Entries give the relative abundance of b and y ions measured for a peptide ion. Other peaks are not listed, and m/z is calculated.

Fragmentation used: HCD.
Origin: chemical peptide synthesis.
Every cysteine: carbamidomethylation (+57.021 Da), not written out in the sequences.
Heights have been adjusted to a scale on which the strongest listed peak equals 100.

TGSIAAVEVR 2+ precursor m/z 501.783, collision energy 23
m_z = 159.08, int = 13, ion = b2
m_z = 175.12, int = 3, ion = y1
m_z = 246.11, int = 23, ion = b3
m_z = 274.19, int = 7, ion = y2
m_z = 322.69, int = 1, ion = y6++
m_z = 359.19, int = 13, ion = b4
m_z = 379.23, int = 5, ion = y7++
m_z = 403.23, int = 14, ion = y3
m_z = 422.75, int = 6, ion = y8++
m_z = 430.23, int = 12, ion = b5
m_z = 501.27, int = 7, ion = b6
m_z = 502.30, int = 43, ion = y4
m_z = 573.34, int = 59, ion = y5
m_z = 600.34, int = 2, ion = b7
m_z = 644.37, int = 100, ion = y6
m_z = 757.46, int = 17, ion = y7
m_z = 844.49, int = 13, ion = y8
m_z = 901.51, int = 4, ion = y9

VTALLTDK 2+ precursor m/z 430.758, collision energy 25
m_z = 147.11, int = 3, ion = y1
m_z = 201.12, int = 41, ion = b2
m_z = 262.14, int = 5, ion = y2
m_z = 272.16, int = 3, ion = b3
m_z = 363.19, int = 13, ion = y3
m_z = 381.22, int = 5, ion = y7++
m_z = 385.24, int = 2, ion = b4
m_z = 476.27, int = 18, ion = y4
m_z = 589.36, int = 20, ion = y5
m_z = 660.39, int = 100, ion = y6
m_z = 761.44, int = 54, ion = y7

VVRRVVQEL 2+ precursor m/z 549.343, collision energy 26
m_z = 132.10, int = 9, ion = y1
m_z = 199.14, int = 7, ion = b2
m_z = 261.14, int = 11, ion = y2
m_z = 355.25, int = 17, ion = b3
m_z = 389.20, int = 14, ion = y3
m_z = 419.27, int = 16, ion = b7++
m_z = 483.80, int = 100, ion = b8++
m_z = 499.81, int = 7, ion = y8++
m_z = 743.44, int = 13, ion = y6

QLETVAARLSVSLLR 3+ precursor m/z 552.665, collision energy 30
m_z = 175.12, int = 7, ion = y1
m_z = 242.15, int = 6, ion = b2
m_z = 371.19, int = 2, ion = b3
m_z = 472.31, int = 5, ion = y8++
m_z = 488.32, int = 7, ion = y4
m_z = 507.82, int = 18, ion = y9++
m_z = 543.34, int = 91, ion = y10++
m_z = 587.39, int = 4, ion = y5
m_z = 592.88, int = 39, ion = y11++
m_z = 643.40, int = 68, ion = y12++
m_z = 674.42, int = 6, ion = y6
m_z = 707.92, int = 100, ion = y13++
m_z = 764.46, int = 13, ion = y14++
m_z = 787.50, int = 3, ion = y7

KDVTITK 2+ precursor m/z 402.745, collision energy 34
m_z = 147.11, int = 100, ion = y1
m_z = 244.13, int = 22, ion = b2
m_z = 248.16, int = 94, ion = y2
m_z = 343.20, int = 17, ion = b3
m_z = 361.24, int = 28, ion = y3
m_z = 444.25, int = 17, ion = b4
m_z = 462.29, int = 33, ion = y4
m_z = 557.33, int = 11, ion = b5
m_z = 561.36, int = 33, ion = y5
m_z = 658.38, int = 8, ion = b6
m_z = 676.39, int = 78, ion = y6

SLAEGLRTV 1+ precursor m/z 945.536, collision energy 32
m_z = 201.12, int = 11, ion = b2
m_z = 219.13, int = 6, ion = y2
m_z = 272.16, int = 17, ion = b3
m_z = 375.24, int = 8, ion = y3
m_z = 401.20, int = 10, ion = b4
m_z = 458.22, int = 14, ion = b5
m_z = 488.32, int = 4, ion = y4
m_z = 545.34, int = 100, ion = y5
m_z = 571.31, int = 13, ion = b6
m_z = 674.38, int = 7, ion = y6
m_z = 727.41, int = 49, ion = b7
m_z = 745.42, int = 14, ion = y7
m_z = 828.46, int = 15, ion = b8

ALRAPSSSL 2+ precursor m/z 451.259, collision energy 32
m_z = 132.10, int = 100, ion = y1
m_z = 185.13, int = 6, ion = b2
m_z = 206.64, int = 3, ion = b4++
m_z = 219.13, int = 67, ion = y2
m_z = 255.16, int = 12, ion = b5++
m_z = 298.68, int = 5, ion = b6++
m_z = 341.23, int = 31, ion = b3
m_z = 359.20, int = 2, ion = y7++
m_z = 385.71, int = 2, ion = b8++
m_z = 412.27, int = 24, ion = b4
m_z = 490.25, int = 2, ion = y5
m_z = 509.32, int = 4, ion = b5
m_z = 561.29, int = 2, ion = y6
m_z = 596.35, int = 46, ion = b6
m_z = 683.38, int = 65, ion = b7
m_z = 717.39, int = 23, ion = y7
m_z = 770.42, int = 70, ion = b8
m_z = 830.47, int = 3, ion = y8